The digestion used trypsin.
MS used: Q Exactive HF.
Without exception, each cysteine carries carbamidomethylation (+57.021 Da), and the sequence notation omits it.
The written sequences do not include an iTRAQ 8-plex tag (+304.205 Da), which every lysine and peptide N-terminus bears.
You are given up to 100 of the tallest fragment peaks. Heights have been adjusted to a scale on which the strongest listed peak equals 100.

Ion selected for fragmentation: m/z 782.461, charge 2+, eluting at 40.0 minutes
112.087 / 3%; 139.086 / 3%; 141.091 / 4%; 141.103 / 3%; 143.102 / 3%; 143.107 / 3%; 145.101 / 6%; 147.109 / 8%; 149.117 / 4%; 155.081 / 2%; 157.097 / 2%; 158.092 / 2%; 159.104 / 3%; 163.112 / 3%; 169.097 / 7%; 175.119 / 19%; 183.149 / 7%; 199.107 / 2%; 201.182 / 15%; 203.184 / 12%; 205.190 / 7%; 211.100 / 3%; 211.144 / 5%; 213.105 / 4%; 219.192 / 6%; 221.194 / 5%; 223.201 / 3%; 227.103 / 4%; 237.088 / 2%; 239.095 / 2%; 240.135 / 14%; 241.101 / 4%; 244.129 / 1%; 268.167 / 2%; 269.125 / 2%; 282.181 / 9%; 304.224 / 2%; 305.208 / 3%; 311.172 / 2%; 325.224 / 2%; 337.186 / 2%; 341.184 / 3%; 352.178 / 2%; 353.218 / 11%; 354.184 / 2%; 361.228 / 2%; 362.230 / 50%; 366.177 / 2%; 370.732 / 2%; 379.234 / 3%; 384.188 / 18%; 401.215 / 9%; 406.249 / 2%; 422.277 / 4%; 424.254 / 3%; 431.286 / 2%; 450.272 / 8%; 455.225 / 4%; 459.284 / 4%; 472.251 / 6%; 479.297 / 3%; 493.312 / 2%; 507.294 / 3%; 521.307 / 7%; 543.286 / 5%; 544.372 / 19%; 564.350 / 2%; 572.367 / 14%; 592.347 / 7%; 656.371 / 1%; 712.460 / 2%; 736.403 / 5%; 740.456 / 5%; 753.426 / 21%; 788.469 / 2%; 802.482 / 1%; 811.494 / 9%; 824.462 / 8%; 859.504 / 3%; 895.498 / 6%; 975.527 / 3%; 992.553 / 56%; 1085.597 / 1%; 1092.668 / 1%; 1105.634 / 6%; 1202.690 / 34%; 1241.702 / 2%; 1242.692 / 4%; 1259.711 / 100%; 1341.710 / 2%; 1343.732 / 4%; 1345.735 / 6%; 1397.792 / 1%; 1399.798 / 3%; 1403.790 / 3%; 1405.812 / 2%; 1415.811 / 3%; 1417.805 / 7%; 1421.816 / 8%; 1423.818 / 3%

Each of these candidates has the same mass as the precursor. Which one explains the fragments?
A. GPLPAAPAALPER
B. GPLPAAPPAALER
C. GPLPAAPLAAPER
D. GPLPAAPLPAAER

Result: C, GPLPAAPLAAPER. Matching b and y ions: 14 for A, 13 for B, 17 for C and 14 for D.

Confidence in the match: 0.99
Annotation:
mz,ion
175.12,y(1)
401.22,y(3)
472.25,y(4)
543.29,y(5)
656.37,y(6)
753.43,y(7)
824.46,y(8)
895.50,y(9)
992.55,y(10)
1105.63,y(11)
1202.69,y(12)
362.23,b(1)
459.28,b(2)
572.37,b(3)
740.46,b(5)
811.49,b(6)
1092.67,b(9)
158.09,y(1)-NH3
384.19,y(3)-NH3
455.23,y(4)-NH3
736.40,y(7)-NH3
975.53,y(10)-NH3
431.29,a(2)
544.37,a(3)
712.46,a(5)
141.10,int. PA-CO
169.10,int. PA
183.15,int. PL-CO
199.11,int. PE-CO
211.14,int. PL
227.10,int. PE
240.14,int. PAA
282.18,int. LPA
337.19,int. PAAP
353.22,int. LPAA
379.23,int. PLPA
450.27,int. PLPAA
521.31,int. PAAPLA
112.09,imm. R-NH3